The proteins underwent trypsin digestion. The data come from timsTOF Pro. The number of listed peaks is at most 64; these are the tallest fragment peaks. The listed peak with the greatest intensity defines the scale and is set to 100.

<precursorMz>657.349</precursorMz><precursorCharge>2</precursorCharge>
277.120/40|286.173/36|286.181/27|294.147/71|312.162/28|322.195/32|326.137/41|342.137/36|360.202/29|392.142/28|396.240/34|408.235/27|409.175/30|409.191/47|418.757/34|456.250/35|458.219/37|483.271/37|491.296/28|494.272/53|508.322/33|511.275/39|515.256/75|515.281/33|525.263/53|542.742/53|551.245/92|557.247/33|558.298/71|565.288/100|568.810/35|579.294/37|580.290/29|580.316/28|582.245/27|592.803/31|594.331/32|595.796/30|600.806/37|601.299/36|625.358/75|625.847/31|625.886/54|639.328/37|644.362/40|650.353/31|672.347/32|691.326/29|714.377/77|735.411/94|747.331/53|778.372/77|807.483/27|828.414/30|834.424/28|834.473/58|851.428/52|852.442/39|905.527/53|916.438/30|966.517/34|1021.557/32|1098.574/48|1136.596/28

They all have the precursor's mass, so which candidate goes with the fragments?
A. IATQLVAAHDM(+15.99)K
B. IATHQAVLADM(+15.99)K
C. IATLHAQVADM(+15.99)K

Choice C, IATLHAQVADM(+15.99)K. b and y ions matched: 6 for A, 7 for B and 10 for C.

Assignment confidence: 99%
Matched peaks:
277.120,y2-NH3
286.173,b3
294.147,y2
392.142,y3-NH3
409.175,y3
458.219,y8 2+
515.281,y5-CH4SO
565.288,y10 2+
600.806,y11 2+
714.377,y7-CH4SO
735.411,b7
778.372,y7
834.473,b8
851.428,y8-CH4SO
905.527,b9
1136.596,y11-CH4SO